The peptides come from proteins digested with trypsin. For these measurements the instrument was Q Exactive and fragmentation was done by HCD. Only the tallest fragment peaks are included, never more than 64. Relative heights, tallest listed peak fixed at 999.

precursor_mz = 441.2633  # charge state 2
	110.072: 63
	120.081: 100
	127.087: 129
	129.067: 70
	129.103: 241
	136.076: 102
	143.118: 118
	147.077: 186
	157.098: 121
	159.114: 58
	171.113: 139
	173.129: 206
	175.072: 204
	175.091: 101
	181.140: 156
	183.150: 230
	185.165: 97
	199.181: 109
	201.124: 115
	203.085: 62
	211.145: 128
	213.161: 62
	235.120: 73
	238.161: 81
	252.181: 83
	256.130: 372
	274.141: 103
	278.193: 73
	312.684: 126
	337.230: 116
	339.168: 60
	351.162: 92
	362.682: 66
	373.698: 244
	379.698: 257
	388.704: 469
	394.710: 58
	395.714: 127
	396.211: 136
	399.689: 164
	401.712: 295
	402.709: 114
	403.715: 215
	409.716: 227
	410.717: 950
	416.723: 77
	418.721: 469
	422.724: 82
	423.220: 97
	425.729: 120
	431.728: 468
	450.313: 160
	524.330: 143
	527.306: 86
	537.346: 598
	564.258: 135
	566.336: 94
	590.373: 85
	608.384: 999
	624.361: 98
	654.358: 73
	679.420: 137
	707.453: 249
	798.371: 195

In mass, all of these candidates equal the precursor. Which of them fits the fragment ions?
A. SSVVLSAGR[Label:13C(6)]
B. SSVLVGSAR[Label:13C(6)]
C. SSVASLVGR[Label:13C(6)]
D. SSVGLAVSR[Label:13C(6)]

C. The b and y ion matches total 6 for A, 6 for B, 9 for C and 5 for D.

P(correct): 0.99
Ion assignments: 147.08: a2, 175.07: b2, 181.14: y1, 238.16: y2, 256.13: b3-H2O, 274.14: b3, 337.23: y3, 450.31: y4, 537.35: y5, 590.37: y6-H2O, 608.38: y6, 707.45: y7